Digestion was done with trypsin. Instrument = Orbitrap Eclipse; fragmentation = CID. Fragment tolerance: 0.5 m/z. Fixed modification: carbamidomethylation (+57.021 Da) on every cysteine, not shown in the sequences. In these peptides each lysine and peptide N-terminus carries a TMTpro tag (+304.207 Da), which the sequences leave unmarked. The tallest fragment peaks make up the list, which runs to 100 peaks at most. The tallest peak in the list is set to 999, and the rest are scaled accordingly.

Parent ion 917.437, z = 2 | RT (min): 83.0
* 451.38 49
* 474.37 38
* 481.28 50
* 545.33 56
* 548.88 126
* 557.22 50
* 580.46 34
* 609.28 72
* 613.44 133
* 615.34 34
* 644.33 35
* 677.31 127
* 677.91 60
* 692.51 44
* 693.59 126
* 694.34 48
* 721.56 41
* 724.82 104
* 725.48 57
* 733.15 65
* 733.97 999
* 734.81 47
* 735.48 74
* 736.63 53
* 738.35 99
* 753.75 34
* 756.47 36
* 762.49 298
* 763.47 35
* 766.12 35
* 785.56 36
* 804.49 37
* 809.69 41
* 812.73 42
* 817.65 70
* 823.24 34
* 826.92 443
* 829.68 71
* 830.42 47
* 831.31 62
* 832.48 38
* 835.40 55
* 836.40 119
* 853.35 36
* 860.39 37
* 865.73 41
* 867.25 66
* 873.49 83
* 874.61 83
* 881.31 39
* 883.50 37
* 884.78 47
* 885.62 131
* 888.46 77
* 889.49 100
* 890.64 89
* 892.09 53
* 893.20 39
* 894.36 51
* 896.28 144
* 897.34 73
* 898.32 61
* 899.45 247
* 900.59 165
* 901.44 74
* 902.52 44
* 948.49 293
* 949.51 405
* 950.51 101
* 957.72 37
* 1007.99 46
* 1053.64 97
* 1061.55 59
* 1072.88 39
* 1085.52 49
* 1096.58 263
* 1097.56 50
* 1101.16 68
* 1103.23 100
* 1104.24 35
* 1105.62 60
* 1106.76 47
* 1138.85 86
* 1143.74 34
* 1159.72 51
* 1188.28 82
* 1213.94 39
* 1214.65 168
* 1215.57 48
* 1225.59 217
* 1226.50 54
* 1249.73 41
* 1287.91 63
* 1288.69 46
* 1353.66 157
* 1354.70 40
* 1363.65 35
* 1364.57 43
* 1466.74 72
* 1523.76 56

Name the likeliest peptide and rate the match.
  QNCELFEQLGEY (prob. 99%)

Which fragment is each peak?
481.28 → y4
609.28 → y5
738.35 → y6
836.40 → b4
949.51 → b5
950.51 → b5+i
1096.58 → b6
1097.56 → b6+i
1225.59 → b7
1226.50 → b7+i
1353.66 → b8
1354.70 → b8+i
1466.74 → b9
1523.76 → b10